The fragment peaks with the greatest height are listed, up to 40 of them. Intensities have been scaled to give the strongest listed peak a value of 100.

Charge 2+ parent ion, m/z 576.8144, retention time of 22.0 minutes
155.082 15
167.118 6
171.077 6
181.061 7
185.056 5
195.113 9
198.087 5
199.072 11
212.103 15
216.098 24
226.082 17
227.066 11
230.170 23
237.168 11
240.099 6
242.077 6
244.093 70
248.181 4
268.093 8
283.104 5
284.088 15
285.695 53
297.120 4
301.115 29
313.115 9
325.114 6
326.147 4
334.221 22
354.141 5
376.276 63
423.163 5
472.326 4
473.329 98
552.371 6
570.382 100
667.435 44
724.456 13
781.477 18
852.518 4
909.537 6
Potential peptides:
  NEGAGGPPPK(tmt), 0.99
Modifications: a TMT 6/10/11-plex tag on K10
Formula: C47[13C]4H82N13[15N]O16
Calculated mass: 1151.6138 Da
Bond coverage: 8 of 9
From protein: MICAL-like protein 2 (MICALL2, Q8IY33)
Protein positions: 165-174
Species: Homo sapiens
Observed mass: 1151.614 Da
Labelled peaks:
155.082 15 internal GP
167.118 6 internal PP-CO
171.077 6 ?
181.061 7 ?
185.056 5 ?
195.113 9 internal PP
198.087 5 ?
199.072 11 ?
212.103 15 internal GGP
216.098 24 a2
226.082 17 b2-H2O
227.066 11 b2-NH3
230.170 23 tag ion
237.168 11 ?
240.099 6 ?
242.077 6 ?
244.093 70 b2
248.181 4 ?
268.093 8 ?
283.104 5 b3-H2O
284.088 15 b3-NH3
285.695 53 ?
297.120 4 ?
301.115 29 b3
313.115 9 ?
325.114 6 ?
326.147 4 ?
334.221 22 ?
354.141 5 b4-H2O
376.276 63 y1
423.163 5 ?
472.326 4 ?
473.329 98 y2
552.371 6 y3-H2O
570.382 100 y3
667.435 44 y4
724.456 13 y5
781.477 18 y6
852.518 4 y7
909.537 6 y8

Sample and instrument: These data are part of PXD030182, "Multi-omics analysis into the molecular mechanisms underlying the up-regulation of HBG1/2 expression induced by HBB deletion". Organism: Homo sapiens. Conditions of this sample: strain: HUDEP2; material: cells; mixed conditions: wild type and HBB knockout. Digestion enzyme: trypsin. Fragmentation by HCD; spectra measured on LTQ Orbitrap.